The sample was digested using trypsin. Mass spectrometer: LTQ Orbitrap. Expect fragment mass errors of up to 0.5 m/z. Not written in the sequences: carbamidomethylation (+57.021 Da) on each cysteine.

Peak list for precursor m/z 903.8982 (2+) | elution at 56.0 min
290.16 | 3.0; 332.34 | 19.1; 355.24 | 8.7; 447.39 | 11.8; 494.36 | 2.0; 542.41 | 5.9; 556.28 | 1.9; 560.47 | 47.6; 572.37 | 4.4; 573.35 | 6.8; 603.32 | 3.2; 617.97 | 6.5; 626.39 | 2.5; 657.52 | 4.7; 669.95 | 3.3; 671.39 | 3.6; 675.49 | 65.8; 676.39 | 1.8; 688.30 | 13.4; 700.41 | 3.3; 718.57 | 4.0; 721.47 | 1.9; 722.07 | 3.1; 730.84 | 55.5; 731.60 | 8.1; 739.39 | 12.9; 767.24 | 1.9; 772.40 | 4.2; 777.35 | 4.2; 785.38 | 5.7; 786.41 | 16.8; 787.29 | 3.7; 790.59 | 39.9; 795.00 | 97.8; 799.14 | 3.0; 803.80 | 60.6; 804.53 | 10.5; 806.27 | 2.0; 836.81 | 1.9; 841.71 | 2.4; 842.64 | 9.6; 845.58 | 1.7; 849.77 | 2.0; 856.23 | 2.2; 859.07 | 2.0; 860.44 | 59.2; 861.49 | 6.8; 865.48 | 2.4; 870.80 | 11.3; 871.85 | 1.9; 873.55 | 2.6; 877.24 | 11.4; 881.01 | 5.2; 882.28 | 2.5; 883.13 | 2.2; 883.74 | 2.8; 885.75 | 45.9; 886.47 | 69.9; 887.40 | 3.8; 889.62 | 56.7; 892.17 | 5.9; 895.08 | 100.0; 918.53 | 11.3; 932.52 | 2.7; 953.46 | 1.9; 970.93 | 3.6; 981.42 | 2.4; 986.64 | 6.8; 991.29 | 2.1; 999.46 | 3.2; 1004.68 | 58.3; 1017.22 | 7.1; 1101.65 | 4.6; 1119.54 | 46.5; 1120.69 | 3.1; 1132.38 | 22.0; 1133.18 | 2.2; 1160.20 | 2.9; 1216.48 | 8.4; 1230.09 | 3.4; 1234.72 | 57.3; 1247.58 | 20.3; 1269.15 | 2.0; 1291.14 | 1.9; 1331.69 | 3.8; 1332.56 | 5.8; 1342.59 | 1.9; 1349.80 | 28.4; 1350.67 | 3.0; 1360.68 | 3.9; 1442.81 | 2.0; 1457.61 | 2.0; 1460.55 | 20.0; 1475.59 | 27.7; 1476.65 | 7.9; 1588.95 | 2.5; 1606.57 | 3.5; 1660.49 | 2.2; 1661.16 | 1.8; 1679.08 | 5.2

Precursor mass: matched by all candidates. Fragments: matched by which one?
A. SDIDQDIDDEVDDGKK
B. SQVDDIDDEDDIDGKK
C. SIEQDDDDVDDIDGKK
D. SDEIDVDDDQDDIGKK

C
b and y ions with a match: 10 for A, 12 for B, 24 for C and 12 for D.

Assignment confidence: 0.99
Fragment assignments:
  332.34 y(3)
  447.39 y(4)
  542.41 y(5)-H2O
  560.47 y(5)
  573.35 b(5)
  617.97 y(11) 2+
  657.52 y(6)-H2O
  671.39 b(6)-NH3
  675.49 y(6)
  676.39 y(6) M+1
  688.30 b(6)
  739.39 y(13) 2+
  785.38 b(7)-H2O
  786.41 b(7)-NH3
  787.29 b(7)-NH3 M+1
  790.59 y(7)
  803.80 y(14) 2+ or b(7)
  860.44 y(15) 2+
  889.62 y(8)
  895.08 parent-H2O 2+
  918.53 b(8)
  986.64 y(9)-H2O
  999.46 b(9)-H2O
  1004.68 y(9)
  1101.65 y(10)-H2O
  1119.54 y(10)
  1120.69 y(10) M+1
  1132.38 b(10)
  1234.72 y(11)
  1247.58 b(11)
  1331.69 y(12)-H2O
  1349.80 y(12)
  1350.67 y(12) M+1
  1360.68 b(12)
  1475.59 b(13)
  1476.65 b(13) M+1